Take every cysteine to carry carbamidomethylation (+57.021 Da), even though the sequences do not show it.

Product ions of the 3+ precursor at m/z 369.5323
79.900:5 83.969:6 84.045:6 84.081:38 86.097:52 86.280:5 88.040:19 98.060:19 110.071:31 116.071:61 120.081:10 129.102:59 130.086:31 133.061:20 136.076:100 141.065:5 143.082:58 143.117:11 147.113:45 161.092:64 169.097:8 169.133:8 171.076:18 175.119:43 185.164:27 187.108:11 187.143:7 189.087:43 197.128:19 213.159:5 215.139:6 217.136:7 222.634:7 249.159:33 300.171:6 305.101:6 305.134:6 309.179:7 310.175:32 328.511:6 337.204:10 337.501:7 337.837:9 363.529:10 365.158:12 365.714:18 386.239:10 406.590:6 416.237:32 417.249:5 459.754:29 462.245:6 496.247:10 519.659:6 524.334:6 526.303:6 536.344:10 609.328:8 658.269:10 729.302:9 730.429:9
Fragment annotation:
| m/z | ion |
|---|---|
| 147.113 | y1+ |
| 310.175 | y2+ |
| 536.344 | y4+ |
| 337.204 | y5++ |
| 730.429 | y6+ |
| 365.714 | y6++ |
| 416.237 | y7++ |
| 459.754 | y8++ |
| 189.087 | b2+ |
| 129.102 | y1-H2O+ |
| 130.086 | y1-NH3+ |
| 171.076 | b2-H2O+ |
| 161.092 | a2+ |
| 363.529 | precursor-H2O+++ |
| 84.081 | immonium K-NH3 |
| 86.097 | immonium L/I |
| 110.071 | immonium H |
| 136.076 | immonium Y |
Best hit: STSTGHLIYK
Estimated probability: 99%
Alternative assignments: none in contention
PTMs: none
Calculated mass: 1105.5768 Da
Explained intensity: 54%
Protein: Elongation factor 1-alpha (PSYICH_LOCUS10810, A0A9P0CXA2)
Position in protein: 21-30
Taxon: Psylliodes chrysocephalus
Neutral mass: 1105.575 Da
Order not fixed by the main ion series: S1-T2

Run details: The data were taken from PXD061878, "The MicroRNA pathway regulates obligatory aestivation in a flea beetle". Origin (species): Psylliodes chrysocephalus. Sample conditions: material: whole body, adult females (pool of 4). The peptides come from proteins digested with trypsin. Mass spectrometer: Q Exactive. Fragmentation method: HCD.